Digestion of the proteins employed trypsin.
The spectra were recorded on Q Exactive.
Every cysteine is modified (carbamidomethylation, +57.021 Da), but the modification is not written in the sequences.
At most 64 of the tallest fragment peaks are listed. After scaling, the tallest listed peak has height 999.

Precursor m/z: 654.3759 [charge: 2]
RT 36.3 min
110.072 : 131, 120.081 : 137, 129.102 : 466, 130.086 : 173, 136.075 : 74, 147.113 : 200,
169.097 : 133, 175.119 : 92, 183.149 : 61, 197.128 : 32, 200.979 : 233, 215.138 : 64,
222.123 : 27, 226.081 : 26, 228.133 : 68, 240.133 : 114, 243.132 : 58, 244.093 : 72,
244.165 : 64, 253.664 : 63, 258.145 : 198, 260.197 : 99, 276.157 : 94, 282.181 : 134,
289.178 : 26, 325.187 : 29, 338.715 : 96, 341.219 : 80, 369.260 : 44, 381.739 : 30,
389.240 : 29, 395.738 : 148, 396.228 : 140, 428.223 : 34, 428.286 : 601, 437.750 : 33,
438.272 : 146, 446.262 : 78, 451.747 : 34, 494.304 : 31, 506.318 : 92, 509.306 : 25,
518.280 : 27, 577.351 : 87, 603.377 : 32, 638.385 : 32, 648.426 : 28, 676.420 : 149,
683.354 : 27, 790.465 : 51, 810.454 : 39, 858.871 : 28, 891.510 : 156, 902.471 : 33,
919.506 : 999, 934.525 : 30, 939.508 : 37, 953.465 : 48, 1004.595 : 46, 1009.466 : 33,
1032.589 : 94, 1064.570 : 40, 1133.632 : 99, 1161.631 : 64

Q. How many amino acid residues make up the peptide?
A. Residues: 11.

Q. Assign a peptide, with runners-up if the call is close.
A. RLVHAVNEIEK (firm, 99%)

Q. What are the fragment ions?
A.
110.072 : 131 immonium H, 120.081 : 137 unassigned, 129.102 : 466 y1-H2O, 130.086 : 173 y1-NH3, 136.075 : 74 unassigned, 147.113 : 200 y1,
169.097 : 133 unassigned, 175.119 : 92 unassigned, 183.149 : 61 unassigned, 197.128 : 32 unassigned, 200.979 : 233 unassigned, 215.138 : 64 EI-CO internal,
222.123 : 27 unassigned, 226.081 : 26 NE-H2O internal, 228.133 : 68 unassigned, 240.133 : 114 unassigned, 243.132 : 58 EI internal, 244.093 : 72 NE internal,
244.165 : 64 unassigned, 253.664 : 63 unassigned, 258.145 : 198 y2-H2O, 260.197 : 99 unassigned, 276.157 : 94 y2, 282.181 : 134 unassigned,
289.178 : 26 b5++, 325.187 : 29 unassigned, 338.715 : 96 b6++, 341.219 : 80 unassigned, 369.260 : 44 b3, 381.739 : 30 unassigned,
389.240 : 29 y3, 395.738 : 148 b7++, 396.228 : 140 unassigned, 428.223 : 34 unassigned, 428.286 : 601 unassigned, 437.750 : 33 unassigned,
438.272 : 146 unassigned, 446.262 : 78 unassigned, 451.747 : 34 b8-NH3++, 494.304 : 31 unassigned, 506.318 : 92 b4, 509.306 : 25 unassigned,
518.280 : 27 y4, 577.351 : 87 b5, 603.377 : 32 unassigned, 638.385 : 32 unassigned, 648.426 : 28 a6, 676.420 : 149 b6,
683.354 : 27 unassigned, 790.465 : 51 b7, 810.454 : 39 unassigned, 858.871 : 28 unassigned, 891.510 : 156 a8, 902.471 : 33 b8-NH3,
919.506 : 999 b8, 934.525 : 30 unassigned, 939.508 : 37 unassigned, 953.465 : 48 unassigned, 1004.595 : 46 a9, 1009.466 : 33 unassigned,
1032.589 : 94 b9, 1064.570 : 40 unassigned, 1133.632 : 99 y10-H2O, 1161.631 : 64 b10

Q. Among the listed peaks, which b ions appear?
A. b3, b4, b5, b6, b7, b8, b9 and b10.

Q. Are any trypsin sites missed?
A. 1 left uncut: after R1.